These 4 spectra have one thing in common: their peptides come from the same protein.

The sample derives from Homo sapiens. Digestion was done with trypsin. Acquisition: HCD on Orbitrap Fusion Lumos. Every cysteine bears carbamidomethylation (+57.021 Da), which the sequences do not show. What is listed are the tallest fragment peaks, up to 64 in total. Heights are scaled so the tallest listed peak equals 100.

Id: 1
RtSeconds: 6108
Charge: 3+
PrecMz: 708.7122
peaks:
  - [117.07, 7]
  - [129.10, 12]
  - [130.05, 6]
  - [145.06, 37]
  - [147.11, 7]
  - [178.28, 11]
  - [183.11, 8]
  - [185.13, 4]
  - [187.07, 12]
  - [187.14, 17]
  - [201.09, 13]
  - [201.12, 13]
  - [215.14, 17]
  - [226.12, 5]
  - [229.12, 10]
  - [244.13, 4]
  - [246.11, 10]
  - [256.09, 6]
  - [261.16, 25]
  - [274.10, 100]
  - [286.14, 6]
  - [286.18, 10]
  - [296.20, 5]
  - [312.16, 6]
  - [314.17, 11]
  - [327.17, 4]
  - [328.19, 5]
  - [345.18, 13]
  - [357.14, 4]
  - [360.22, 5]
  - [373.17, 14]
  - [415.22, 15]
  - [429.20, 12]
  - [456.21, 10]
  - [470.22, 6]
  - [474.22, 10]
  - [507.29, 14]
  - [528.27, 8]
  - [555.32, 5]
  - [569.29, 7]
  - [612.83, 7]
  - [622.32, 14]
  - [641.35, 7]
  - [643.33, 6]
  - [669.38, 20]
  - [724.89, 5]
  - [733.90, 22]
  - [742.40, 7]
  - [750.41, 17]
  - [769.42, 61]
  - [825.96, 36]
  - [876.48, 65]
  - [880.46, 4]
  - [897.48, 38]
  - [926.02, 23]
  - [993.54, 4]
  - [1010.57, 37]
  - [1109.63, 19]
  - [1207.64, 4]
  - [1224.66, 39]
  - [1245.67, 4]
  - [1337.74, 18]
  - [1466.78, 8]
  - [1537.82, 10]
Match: SGEVTLAEIDVIFKDFVNK
Match confidence: 99%
Could also be: nothing close
Annotation: 117.07 -> a2+ | 129.10 -> y1-H2O+ | 145.06 -> b2+ | 147.11 -> y1+ | 183.11 -> internal-VT-H2O | 185.13 -> internal-LA | 187.07 -> internal-GE | 187.14 -> internal-TL-CO | 201.09 -> internal-AE | 201.12 -> internal-VT | 215.14 -> internal-TL | 229.12 -> internal-EV | 244.13 -> y2-NH3+ | 246.11 -> a3+ | 256.09 -> b3-H2O+ | 261.16 -> y2+ | 274.10 -> b3+ | 286.14 -> internal-GEV | 286.18 -> internal-TLA | 314.17 -> internal-LAE | 328.19 -> internal-IDV | 345.18 -> a4+ | 360.22 -> y3+ | 373.17 -> b4+ | 415.22 -> internal-TLAE | 429.20 -> internal-AEID | 456.21 -> b5-H2O+ | 474.22 -> b5+ | 507.29 -> y4+ | 555.32 -> y9++ | 569.29 -> b6-H2O+ | 612.83 -> y10++ | 622.32 -> y5+ | 669.38 -> y11++ | 724.89 -> y12-H2O++ | 733.90 -> y12++ | 750.41 -> y6+ | 769.42 -> y13++ | 825.96 -> y14++ | 876.48 -> y15++ | 880.46 -> y7-NH3+ | 897.48 -> y7+ | 926.02 -> y16++ | 993.54 -> y8-NH3+ | 1010.57 -> y8+ | 1109.63 -> y9+ | 1207.64 -> y10-NH3+ | 1224.66 -> y10+ | 1337.74 -> y11+ | 1466.78 -> y12+ | 1537.82 -> y13+

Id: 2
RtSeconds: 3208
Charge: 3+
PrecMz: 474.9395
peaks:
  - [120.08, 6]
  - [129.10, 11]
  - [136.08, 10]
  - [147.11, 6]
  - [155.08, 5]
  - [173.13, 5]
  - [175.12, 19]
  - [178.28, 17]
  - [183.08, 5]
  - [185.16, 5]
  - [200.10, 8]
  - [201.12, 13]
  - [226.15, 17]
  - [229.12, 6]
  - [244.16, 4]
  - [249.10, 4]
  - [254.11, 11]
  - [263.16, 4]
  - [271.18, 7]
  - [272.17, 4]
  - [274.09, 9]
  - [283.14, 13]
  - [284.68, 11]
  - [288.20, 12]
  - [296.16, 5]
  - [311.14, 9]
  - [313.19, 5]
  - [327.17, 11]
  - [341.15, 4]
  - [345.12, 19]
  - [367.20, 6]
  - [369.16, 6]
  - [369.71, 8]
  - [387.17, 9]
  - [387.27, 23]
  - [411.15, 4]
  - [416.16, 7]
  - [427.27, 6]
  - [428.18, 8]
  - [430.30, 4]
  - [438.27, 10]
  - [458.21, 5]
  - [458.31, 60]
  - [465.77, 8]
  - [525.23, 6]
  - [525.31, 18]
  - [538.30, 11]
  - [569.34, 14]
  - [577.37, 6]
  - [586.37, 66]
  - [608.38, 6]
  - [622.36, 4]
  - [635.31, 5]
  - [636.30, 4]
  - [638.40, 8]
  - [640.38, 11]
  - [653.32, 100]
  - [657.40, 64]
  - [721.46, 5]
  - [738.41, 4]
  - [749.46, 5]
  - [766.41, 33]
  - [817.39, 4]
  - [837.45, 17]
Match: KPSPQDIAQAVLR
Match confidence: 99%
Could also be: nothing close
Annotation: 175.12 -> y1+ | 200.10 -> internal-AQ | 201.12 -> internal-DI-CO | 226.15 -> b2+ | 229.12 -> internal-DI | 271.18 -> y2-NH3+ | 288.20 -> y2+ | 296.16 -> b3-NH3+ | 313.19 -> b3+ | 327.17 -> b6++ | 341.15 -> internal-PQD | 387.27 -> y3+ | 428.18 -> internal-SPQD | 458.31 -> y4+ | 525.23 -> internal-PSPQD | 538.30 -> b5+ | 569.34 -> y5-NH3+ | 586.37 -> y5+ | 635.31 -> b6-H2O+ | 636.30 -> b6-NH3+ | 640.38 -> y6-NH3+ | 653.32 -> b6+ | 657.40 -> y6+ | 738.41 -> a7+ | 766.41 -> b7+ | 837.45 -> b8+

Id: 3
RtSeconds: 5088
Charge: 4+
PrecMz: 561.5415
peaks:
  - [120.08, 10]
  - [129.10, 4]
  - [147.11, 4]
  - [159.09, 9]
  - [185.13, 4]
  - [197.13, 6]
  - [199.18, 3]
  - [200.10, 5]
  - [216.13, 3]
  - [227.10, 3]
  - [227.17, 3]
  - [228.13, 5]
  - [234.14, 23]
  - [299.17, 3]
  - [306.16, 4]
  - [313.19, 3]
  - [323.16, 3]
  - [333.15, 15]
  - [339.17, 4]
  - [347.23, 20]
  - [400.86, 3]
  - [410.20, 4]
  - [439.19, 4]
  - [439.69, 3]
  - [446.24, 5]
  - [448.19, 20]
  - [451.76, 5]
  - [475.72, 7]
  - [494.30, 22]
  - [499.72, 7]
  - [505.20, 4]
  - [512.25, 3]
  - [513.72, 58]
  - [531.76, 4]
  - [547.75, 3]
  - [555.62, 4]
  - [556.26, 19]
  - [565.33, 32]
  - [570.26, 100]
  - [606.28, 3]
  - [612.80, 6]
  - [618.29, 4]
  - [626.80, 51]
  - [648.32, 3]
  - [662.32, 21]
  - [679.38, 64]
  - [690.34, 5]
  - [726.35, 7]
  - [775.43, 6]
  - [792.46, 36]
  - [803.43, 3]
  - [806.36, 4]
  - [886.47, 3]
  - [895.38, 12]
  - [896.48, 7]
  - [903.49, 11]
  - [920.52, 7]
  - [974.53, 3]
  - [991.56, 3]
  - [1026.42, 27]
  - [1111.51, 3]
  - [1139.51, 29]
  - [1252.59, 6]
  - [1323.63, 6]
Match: WFHEHSAMLLAQLNAFLSK
Match confidence: 99%
Could also be: nothing close
Annotation: 120.08 -> imm F | 129.10 -> y1-H2O+ | 147.11 -> y1+ | 159.09 -> imm W | 185.13 -> internal-LA | 199.18 -> internal-LL-CO | 200.10 -> internal-AQ | 216.13 -> y2-H2O+ | 227.10 -> b3-H2O++ | 227.17 -> internal-LL | 228.13 -> internal-LN | 234.14 -> y2+ | 299.17 -> internal-LNA | 306.16 -> a2+ | 313.19 -> internal-LAQ | 333.15 -> internal-NAF | 347.23 -> y3+ | 439.19 -> b7-H2O++ | 446.24 -> internal-LNAF | 448.19 -> b7++ | 451.76 -> y8-H2O++ | 494.30 -> y4+ | 513.72 -> b8++ | 565.33 -> y5+ | 570.26 -> b9++ | 626.80 -> b10++ | 662.32 -> b11++ | 679.38 -> y6+ | 726.35 -> b12++ | 775.43 -> y7-NH3+ | 792.46 -> y7+ | 895.38 -> b7+ | 903.49 -> y8-NH3+ | 920.52 -> y8+ | 974.53 -> y9-NH3+ | 991.56 -> y9+ | 1026.42 -> b8+ | 1111.51 -> a9+ | 1139.51 -> b9+ | 1252.59 -> b10+ | 1323.63 -> b11+

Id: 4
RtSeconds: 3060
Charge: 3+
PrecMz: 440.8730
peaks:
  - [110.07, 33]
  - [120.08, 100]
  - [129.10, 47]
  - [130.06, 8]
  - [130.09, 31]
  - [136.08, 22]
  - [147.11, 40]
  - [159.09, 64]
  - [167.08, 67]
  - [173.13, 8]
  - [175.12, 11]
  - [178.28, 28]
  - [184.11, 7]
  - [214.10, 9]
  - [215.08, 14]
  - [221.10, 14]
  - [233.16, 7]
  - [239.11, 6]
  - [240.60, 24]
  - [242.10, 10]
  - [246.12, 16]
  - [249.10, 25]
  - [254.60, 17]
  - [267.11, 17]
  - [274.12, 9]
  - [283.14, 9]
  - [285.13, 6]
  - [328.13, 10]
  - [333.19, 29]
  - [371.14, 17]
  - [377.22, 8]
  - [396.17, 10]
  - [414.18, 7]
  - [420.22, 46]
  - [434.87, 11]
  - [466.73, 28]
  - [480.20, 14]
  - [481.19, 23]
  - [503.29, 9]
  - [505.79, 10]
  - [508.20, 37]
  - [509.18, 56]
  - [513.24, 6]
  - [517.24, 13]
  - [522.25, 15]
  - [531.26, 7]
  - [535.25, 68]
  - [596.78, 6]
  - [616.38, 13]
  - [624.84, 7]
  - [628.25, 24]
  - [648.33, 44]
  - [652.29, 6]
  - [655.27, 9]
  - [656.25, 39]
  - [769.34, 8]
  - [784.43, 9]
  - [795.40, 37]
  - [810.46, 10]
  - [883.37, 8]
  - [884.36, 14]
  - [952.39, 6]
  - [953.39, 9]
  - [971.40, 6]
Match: QMEHFLDSWK
Match confidence: 99%
Could also be: nothing close
Annotation: 110.07 -> imm H | 120.08 -> imm F | 129.10 -> y1-H2O+ | 130.09 -> y1-NH3+ | 147.11 -> y1+ | 159.09 -> imm W | 239.11 -> internal-EH-CO | 242.10 -> b2-H2O+ | 246.12 -> internal-SW-CO | 249.10 -> internal-EH-H2O | 254.60 -> b4-H2O++ | 267.11 -> internal-EH | 274.12 -> internal-SW | 285.13 -> internal-HF | 328.13 -> b5-H2O++ | 333.19 -> y2+ | 371.14 -> b3-H2O+ | 396.17 -> internal-EHF-H2O | 414.18 -> internal-EHF | 420.22 -> y3+ | 434.87 -> precursor-H2O+++ | 466.73 -> y7++ | 508.20 -> b4-H2O+ | 509.18 -> b4-NH3+ | 513.24 -> internal-HFLD | 517.24 -> y4-H2O+ | 522.25 -> y8-H2O++ | 531.26 -> y8++ | 535.25 -> y4+ | 596.78 -> y9++ | 648.33 -> y5+ | 655.27 -> b5-H2O+ | 656.25 -> b5-NH3+ | 769.34 -> b6-NH3+ | 795.40 -> y6+ | 883.37 -> b7-H2O+ | 884.36 -> b7-NH3+ | 971.40 -> b8-NH3+

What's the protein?
E3 ubiquitin-protein ligase RNF213 (RNF213, Q63HN8).